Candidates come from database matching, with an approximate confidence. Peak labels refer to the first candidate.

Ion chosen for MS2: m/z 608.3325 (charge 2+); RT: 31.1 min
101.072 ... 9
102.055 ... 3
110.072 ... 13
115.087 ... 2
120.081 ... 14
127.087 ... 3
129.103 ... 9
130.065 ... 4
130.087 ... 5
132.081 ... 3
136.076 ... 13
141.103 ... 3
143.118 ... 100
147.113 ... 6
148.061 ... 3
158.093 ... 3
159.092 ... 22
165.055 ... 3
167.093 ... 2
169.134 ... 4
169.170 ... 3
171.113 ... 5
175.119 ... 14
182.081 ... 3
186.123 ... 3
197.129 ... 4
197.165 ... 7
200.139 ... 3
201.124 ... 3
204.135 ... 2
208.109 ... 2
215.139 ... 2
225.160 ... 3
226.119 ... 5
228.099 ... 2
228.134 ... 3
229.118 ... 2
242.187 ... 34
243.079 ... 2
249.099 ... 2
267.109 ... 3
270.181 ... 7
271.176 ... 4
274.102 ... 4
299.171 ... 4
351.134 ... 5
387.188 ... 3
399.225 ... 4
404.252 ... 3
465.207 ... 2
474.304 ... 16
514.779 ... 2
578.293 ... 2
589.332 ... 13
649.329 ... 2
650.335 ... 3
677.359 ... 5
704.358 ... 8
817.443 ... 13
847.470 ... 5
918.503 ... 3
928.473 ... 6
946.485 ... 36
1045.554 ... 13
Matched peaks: {"175.119": "y1 +R", "474.304": "y4 +SVI", "589.332": "y5 +D", "704.358": "y6 +D", "817.443": "y7 +I", "946.485": "y8 +E", "1045.554": "y9 +V", "171.113": "b1 +[+57.0215]-I", "270.181": "b2 +V", "399.225": "b3 +E", "158.093": "y1-NH3", "271.176": "y2-NH3", "143.118": "a1", "242.187": "a2", "201.124": "internal VE-CO", "229.118": "internal VE", "102.055": "imm E"}
Proposed sequence: [+57.0215]-IVEIDDSVIR
Conf.: highly likely, 90%
PTMs: carbamidomethylation on the N-terminus
Formula: C52H90N14O19
Calculated mass: 1214.6507 Da
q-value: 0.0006
Order not shown by the fragments: S7-I9

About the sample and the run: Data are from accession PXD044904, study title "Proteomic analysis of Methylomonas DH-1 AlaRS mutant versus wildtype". Derived from Methylomonas sp. Sample conditions: strain: DH-1; material: cells; medium: nitrate mineral salts medium with 20% methane. For digestion, trypsin was used. The spectra come from Q Exactive Plus, and fragmentation was by HCD.